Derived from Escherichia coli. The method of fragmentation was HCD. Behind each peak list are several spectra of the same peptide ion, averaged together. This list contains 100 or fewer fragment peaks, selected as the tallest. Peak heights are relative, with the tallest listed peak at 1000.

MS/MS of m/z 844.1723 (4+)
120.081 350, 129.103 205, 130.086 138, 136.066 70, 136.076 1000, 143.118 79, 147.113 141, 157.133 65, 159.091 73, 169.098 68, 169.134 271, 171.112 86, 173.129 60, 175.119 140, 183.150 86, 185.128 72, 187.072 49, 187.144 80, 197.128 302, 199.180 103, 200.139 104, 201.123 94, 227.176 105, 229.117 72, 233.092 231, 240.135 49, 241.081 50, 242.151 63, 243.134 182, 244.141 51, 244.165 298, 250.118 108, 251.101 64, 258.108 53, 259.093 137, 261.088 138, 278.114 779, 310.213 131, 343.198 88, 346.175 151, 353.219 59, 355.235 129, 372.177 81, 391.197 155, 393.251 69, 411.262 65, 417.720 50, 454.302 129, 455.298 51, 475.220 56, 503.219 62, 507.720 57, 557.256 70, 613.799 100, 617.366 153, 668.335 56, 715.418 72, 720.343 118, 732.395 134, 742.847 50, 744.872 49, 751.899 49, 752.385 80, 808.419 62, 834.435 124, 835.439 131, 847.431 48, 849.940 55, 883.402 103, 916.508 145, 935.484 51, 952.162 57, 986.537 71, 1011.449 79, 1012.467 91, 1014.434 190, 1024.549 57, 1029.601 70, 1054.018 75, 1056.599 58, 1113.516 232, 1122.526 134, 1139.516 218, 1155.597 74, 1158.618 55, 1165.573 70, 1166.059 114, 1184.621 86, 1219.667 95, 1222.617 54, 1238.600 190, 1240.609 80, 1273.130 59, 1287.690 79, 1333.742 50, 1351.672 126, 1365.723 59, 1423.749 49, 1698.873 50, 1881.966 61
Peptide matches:
1. YNIEPVITLSHF[+0.9840]EMPLHLVQQYGSWTNR (0.99)
Modified residues: deamidation on F12; Chemical formula: C155H229N39O44S; Monoisotopic mass: 3372.6601 Da; Bond coverage: 17 of 27; Taxon: Escherichia coli; Order not fixed by the main ion series: Y1-N2, P5-I7, F12-M14, P15-L16, G23-N27
Assigned peaks: 136.08 [Imm-Y] | 278.11 [b2] | 120.08 [Imm-F] | 1113.52 [y18-H2O^2] | 1139.52 [y9] | 1238.60 [y10] | 391.20 [b3] | 175.12 [y1] | 261.09 [b2-NH3] | 1122.53 [y18^2] | 310.21 [internal-PVI] | 1351.67 [y11] | 720.34 [y6] | 1166.06 [y19^2] | 250.12 [a2] | 883.40 [y7] | 1012.47 [y8 M+1] | 1011.45 [y8] | 1054.02 [y17^2] | 159.09 [Imm-W] | 411.26 [internal-PVIT] | 503.22 [b4-NH3] | 1273.13 [y21^2] | 952.16 [y24^3] | 849.94 [y14^2] | 1222.62 [y20^2] | 1698.87 [y14] | 744.87 [y12^2]